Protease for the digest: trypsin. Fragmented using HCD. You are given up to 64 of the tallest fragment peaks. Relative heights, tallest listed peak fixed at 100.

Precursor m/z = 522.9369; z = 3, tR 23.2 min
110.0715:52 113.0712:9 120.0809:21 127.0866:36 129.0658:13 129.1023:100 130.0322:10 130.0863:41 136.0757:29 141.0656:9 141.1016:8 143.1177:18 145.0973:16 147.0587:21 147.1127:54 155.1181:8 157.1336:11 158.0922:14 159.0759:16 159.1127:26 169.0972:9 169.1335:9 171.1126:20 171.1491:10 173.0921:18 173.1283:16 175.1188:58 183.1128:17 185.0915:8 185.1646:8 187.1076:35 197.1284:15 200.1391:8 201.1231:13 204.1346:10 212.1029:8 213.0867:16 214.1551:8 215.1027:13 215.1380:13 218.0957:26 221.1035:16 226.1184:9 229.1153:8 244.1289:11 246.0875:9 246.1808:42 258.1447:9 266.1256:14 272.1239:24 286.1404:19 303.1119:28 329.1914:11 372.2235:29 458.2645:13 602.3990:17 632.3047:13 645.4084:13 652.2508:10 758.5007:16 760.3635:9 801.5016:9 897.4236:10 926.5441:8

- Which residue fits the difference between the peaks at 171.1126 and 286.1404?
  gap=115.0278; residue=aspartate (D); residue mass=115.0269

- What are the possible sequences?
  1. LGDVVSVHQC[Propionamide]PDVK, 0.90

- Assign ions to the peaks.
  y1-H2O at 129.1023; y1 at 147.1127; immonium H at 110.0715; y2 at 246.1808; y1-NH3 at 130.0863; int GDV at 272.1239; b2 at 171.1126; b3 at 286.1404; a2 at 143.1177; y4 at 458.2645; y5 at 632.3047; y7 at 897.4236; y6 at 760.3635; a3 at 258.1447

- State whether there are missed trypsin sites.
  None present.